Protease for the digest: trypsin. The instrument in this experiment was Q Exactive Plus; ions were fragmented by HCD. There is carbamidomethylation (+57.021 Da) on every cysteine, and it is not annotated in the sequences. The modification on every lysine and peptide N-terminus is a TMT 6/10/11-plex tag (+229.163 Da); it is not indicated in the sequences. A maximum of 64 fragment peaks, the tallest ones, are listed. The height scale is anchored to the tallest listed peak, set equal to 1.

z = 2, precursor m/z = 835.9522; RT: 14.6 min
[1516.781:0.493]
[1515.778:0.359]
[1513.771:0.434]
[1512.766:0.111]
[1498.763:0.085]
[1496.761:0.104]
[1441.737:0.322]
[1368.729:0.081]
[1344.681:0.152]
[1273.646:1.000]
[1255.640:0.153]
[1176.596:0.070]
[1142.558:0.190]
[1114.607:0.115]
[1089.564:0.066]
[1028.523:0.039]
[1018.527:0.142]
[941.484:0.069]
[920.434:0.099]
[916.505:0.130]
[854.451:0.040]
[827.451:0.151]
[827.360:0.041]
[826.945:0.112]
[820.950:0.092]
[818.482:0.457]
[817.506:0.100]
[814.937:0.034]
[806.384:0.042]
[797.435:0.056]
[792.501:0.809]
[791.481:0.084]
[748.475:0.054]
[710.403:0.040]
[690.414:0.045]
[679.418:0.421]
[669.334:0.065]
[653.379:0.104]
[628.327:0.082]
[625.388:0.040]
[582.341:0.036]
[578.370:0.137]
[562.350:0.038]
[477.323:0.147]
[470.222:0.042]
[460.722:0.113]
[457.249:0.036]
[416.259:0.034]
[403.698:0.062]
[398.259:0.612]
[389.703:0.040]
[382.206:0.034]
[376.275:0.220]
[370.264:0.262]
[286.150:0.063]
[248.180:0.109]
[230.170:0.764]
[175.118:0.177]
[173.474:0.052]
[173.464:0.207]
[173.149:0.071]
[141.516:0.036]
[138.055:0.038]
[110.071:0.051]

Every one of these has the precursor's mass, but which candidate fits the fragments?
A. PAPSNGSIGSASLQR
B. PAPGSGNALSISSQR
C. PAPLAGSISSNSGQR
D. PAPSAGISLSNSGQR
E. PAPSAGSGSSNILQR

Best fit: E

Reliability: almost certain, 99%
Ion assignments: 1273.646 [y13] | 230.170 [tag ion] | 398.259 [b2] | 370.264 [a2] | 1142.558 [b11] | 175.118 [y1] | 1255.640 [b12] | 1344.681 [y14] | 827.451 [precursor-NH3++] | 1018.527 [y10] | 826.945 [precursor-H2O++] | 653.379 [b5] | 628.327 [y13-H2O++] | 1368.729 [b13] | 1176.596 [y12] | 941.484 [b9] | 1089.564 [y11] | 286.150 [y2-NH3] | 797.435 [b7] | 625.388 [a5] | 710.403 [b6] | 854.451 [b8] | 1028.523 [b10] | 582.341 [b4] | 416.259 [y3]